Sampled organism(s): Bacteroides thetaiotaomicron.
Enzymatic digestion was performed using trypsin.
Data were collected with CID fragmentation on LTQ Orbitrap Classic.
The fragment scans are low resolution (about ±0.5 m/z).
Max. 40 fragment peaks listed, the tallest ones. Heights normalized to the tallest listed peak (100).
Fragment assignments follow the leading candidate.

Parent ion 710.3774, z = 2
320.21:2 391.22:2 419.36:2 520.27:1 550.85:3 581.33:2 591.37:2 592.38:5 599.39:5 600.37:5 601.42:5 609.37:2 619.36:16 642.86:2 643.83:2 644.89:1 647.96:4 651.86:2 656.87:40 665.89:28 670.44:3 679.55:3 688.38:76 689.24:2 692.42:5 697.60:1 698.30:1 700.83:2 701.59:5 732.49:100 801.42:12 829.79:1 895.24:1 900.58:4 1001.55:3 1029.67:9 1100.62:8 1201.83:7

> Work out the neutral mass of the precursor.
By the relation M = (m/z − 1.00728) × 2, M is 1418.740 Da.

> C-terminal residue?
The residue is alanine (A).

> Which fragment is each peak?
- y4, 391.22
- b3, 419.36
- y5, 520.27
- b5, 619.36
- b12-H2O++, 656.87
- b12++, 665.89
- y7-H2O, 670.44
- y7, 688.38
- y7 isotope, 689.24
- prec-H2O++, 701.59
- b6, 732.49
- y8, 801.42
- b8, 900.58
- y10, 1001.55
- b9, 1029.67
- b11, 1201.83

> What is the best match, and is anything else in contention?
RYVSIIPAEATEA [almost certain]